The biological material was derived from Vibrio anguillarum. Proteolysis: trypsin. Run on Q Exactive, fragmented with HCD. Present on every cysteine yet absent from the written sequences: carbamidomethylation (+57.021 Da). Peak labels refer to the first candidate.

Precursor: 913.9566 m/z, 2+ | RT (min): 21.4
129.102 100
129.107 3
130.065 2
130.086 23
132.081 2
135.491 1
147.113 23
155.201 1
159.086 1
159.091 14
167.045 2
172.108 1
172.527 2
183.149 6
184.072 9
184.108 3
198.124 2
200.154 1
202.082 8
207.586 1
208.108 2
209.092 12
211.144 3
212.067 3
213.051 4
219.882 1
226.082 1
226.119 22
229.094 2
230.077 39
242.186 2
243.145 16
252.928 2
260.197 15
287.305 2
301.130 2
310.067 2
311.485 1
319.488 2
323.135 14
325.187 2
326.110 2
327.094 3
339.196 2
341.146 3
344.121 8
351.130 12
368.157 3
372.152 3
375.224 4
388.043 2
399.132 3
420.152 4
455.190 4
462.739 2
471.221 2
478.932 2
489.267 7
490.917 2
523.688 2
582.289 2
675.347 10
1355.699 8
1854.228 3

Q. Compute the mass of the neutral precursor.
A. Neutral mass = 2 × (m/z − 1.00728) = 1825.899 Da.

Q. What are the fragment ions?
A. 147.11 y1; 260.20 y2; 375.22 y3; 489.27 y4; 675.35 y5; 1355.70 y11; 230.08 b2; 344.12 b3; 129.10 y1-H2O; 130.09 y1-NH3; 242.19 y2-H2O; 212.07 b2-H2O; 213.05 b2-NH3; 326.11 b3-H2O; 327.09 b3-NH3; 455.19 b4-NH3; 202.08 a2; 325.19 internal-PIN; 372.15 internal-NQE; 471.22 internal-NQEV; 582.29 internal-PINQE; 159.09 imm W

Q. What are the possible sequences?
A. NDNKPINQEVWNDLK
Reliability: firm, 99%
Not ruled out: none

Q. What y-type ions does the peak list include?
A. y1, y2, y3, y4, y5 and y11.

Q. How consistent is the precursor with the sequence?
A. The m/z calculates to 913.9552, so the error is +1.5 ppm.

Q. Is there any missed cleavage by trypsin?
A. Zero.

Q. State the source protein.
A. Phosphoenolpyruvate carboxykinase (ATP) (pckA, A0A191W0T9), residues 93 to 107.